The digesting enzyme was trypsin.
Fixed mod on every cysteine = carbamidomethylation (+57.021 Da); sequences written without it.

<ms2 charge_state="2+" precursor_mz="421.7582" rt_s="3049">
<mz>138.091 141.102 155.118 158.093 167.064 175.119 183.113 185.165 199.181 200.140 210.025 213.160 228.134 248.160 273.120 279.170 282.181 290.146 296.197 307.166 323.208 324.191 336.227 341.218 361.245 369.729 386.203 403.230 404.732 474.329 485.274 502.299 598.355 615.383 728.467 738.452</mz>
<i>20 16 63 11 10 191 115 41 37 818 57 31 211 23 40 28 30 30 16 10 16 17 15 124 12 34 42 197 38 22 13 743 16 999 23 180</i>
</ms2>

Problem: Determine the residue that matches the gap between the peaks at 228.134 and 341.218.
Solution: Here the gap is 113.084, a match for leucine or isoleucine (L/I) with its residue mass of 113.084.

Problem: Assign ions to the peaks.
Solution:
175.119	y1
290.146	y2
403.230	y3
502.299	y4
615.383	y5
728.467	y6
228.134	b2
341.218	b3
158.093	y1-NH3
273.120	y2-NH3
386.203	y3-NH3
485.274	y4-NH3
598.355	y5-NH3
323.208	b3-H2O
324.191	b3-NH3
200.140	a2
185.165	internal IV-CO
213.160	internal IV

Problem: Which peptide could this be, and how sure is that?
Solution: NLIVLDR
Estimated confidence: 99%

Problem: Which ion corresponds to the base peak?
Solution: The signal at m/z 615.383 is annotated y5: the last 5 residues (IVLDR), charge 1+.